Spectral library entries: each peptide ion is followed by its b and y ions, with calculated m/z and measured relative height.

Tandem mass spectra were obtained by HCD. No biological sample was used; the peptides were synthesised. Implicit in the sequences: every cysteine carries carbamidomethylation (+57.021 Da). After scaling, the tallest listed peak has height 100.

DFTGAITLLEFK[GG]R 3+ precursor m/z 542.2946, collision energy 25
    175.119=10 "y1"
    263.103=47 "b2"
    282.666=4 "y3²⁺"
    347.188=3 "y4²⁺"
    364.150=13 "b3"
    403.730=17 "y5²⁺"
    417.257=15 "y2"
    421.172=1 "b4"
    460.272=5 "y6²⁺"
    492.209=5 "b5"
    510.795=9 "y7²⁺"
    564.325=55 "y3"
    567.338=14 "y8²⁺"
    602.856=6 "y9²⁺"
    605.293=3 "b6"
    631.367=39 "y10²⁺"
    681.891=100 "y11²⁺"
    693.368=94 "y4"
    706.341=5 "b7"
    806.452=70 "y5"
    819.425=4 "b8"
    919.536=26 "y6"
    1020.584=39 "y7"
    1133.668=3 "y8"

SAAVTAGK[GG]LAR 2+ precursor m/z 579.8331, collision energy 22
    159.076=9 "b2"
    175.119=8 "y1"
    230.114=34 "b3"
    246.156=7 "y2"
    329.182=32 "b4"
    359.240=7 "y3"
    415.746=5 "y7²⁺"
    430.230=14 "b5"
    465.280=20 "y8²⁺"
    500.799=39 "y9²⁺"
    536.317=2 "y10²⁺"
    558.288=2 "b7"
    601.378=4 "y4"
    658.399=44 "y5"
    729.437=39 "y6"
    800.426=7 "b8"
    830.484=100 "y7"
    913.510=8 "b9"
    929.553=15 "y8"
    984.547=10 "b10"
    1000.590=7 "y9"

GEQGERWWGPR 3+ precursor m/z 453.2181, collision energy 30
    165.100=7 "y3²⁺"
    175.119=9 "y1"
    187.071=21 "b2"
    272.172=4 "y2"
    315.130=1 "b3"
    329.193=20 "y3"
    429.230=9 "y6²⁺"
    493.751=5 "y7²⁺"
    515.273=12 "y4"
    522.262=68 "y8²⁺"
    586.291=100 "y9²⁺"
    657.295=2 "b6"
    701.352=5 "y5"

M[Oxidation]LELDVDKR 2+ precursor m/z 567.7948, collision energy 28
    175.119=14 "y1"
    261.127=59 "b2"
    303.214=89 "y2"
    373.214=2 "y6²⁺"
    390.169=49 "b3"
    418.241=11 "y3"
    437.735=7 "y7²⁺"
    494.277=6 "y8²⁺"
    503.253=6 "b4"
    517.309=22 "y4"
    618.280=10 "b5"
    632.336=42 "y5"
    717.349=4 "b6"
    745.420=76 "y6"
    832.376=13 "b7"
    874.463=100 "y7"
    987.547=16 "y8"

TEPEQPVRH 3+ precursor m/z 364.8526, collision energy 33
    156.077=26 "y1"
    231.098=26 "b2"
    254.653=6 "y4²⁺"
    312.178=14 "y2"
    411.246=7 "y3"
    431.730=6 "y7²⁺"
    508.299=100 "y4"
    636.358=41 "y5"
    765.400=40 "y6"

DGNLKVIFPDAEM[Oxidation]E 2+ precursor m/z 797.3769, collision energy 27
    148.060=3 "y1"
    287.099=16 "b3"
    295.096=59 "y2"
    400.183=14 "b4"
    424.138=8 "y3"
    495.176=6 "y4"
    528.278=8 "b5"
    550.293=6 "b10²⁺"
    585.811=8 "b11²⁺"
    610.202=1 "y5"
    627.346=28 "b6"
    650.333=5 "b12²⁺"
    707.255=100 "y6"
    723.850=1 "b13²⁺"
    740.430=57 "b7"
    854.324=51 "y7"
    887.499=76 "b8"
    967.408=3 "y8"
    984.551=2 "b9"
    1066.476=1 "y9"
    1099.578=8 "b10"
    1170.615=12 "b11"
    1194.571=3 "y10"
    1299.658=13 "b12"

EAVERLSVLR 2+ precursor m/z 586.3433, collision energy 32
    175.119=100 "y1"
    201.087=29 "b2"
    288.203=8 "y2"
    300.155=7 "b3"
    372.248=41 "y6²⁺"
    387.271=9 "y3"
    436.769=6 "y7²⁺"
    474.303=30 "y4"
    486.303=9 "y8²⁺"
    521.822=77 "y9²⁺"
    585.299=13 "b5"
    587.388=45 "y5"
    698.383=3 "b6"
    785.415=13 "b7"
    884.484=40 "b8"
    997.568=47 "b9"

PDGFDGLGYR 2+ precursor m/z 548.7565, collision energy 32
    175.119=15 "y1"
    213.087=37 "b2"
    270.108=25 "b3"
    338.182=3 "y2"
    395.204=21 "y3"
    417.177=5 "b4"
    508.288=5 "y4"
    532.204=12 "b5"
    565.309=79 "y5"
    680.336=47 "y6"
    827.405=15 "y7"
    884.426=91 "y8"
    999.453=100 "y9"

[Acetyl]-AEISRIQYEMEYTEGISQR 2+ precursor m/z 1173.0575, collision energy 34
    175.119=63 "y1"
    243.098=35 "b2"
    303.178=13 "y2"
    356.182=37 "b3"
    390.210=20 "y3"
    443.214=17 "b4"
    503.294=5 "y4"
    560.315=100 "y5"
    599.315=26 "b5"
    689.358=10 "y6"
    696.827=4 "b11²⁺"
    712.399=9 "b6"
    790.405=16 "y7"
    840.457=16 "b7"
    953.469=42 "y8"
    995.470=7 "y16²⁺"
    1003.521=13 "b8"
    1052.012=50 "y17²⁺"
    1082.511=12 "y9"
    1132.563=41 "b9"
    1213.552=34 "y10"
    1342.594=16 "y11"
    1392.646=32 "b11"
    1505.658=18 "y12"
    1746.800=9 "y14"
    1785.800=12 "b14"

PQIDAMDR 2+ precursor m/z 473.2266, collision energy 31
    175.119=41 "y1"
    226.119=65 "b2"
    290.146=4 "y2"
    339.203=7 "b3"
    421.186=7 "y3"
    492.223=52 "y4"
    607.250=56 "y5"
    720.334=100 "y6"
    848.393=49 "y7"